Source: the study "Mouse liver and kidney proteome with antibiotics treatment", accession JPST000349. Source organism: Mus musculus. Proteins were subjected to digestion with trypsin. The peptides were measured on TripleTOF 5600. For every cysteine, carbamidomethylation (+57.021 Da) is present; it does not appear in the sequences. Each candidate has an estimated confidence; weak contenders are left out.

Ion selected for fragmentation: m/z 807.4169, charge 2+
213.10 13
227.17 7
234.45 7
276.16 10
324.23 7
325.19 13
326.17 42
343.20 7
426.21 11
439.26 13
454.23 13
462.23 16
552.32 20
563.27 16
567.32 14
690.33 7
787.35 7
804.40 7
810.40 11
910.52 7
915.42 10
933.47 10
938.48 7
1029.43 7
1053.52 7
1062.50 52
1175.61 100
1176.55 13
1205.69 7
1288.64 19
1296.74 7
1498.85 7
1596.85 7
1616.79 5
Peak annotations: [(276.16, "y2 +EK"), (462.23, "y4 +AD"), (563.27, "y5 +T"), (933.47, "y8 +EQL"), (1062.50, "y9 +E"), (1175.61, "y10 +L"), (326.17, "b3 +DPL"), (439.26, "b4 +I"), (938.48, "b8"), (325.19, "int QLT-H2O"), (343.20, "int QLT")]
Peptide: DPLILEEQLTADEK, confident, 99%
Mods: none
Elemental formula: C70H116N16O27
Monoisotopic mass: 1612.8196 Da
Error: -0.2 ppm
Matched intensity: 57%
Bond coverage: 8 of 13
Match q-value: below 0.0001
Source protein: Glutaryl-CoA dehydrogenase, mitochondrial (Gcdh, Q60759)
Protein positions: 52-65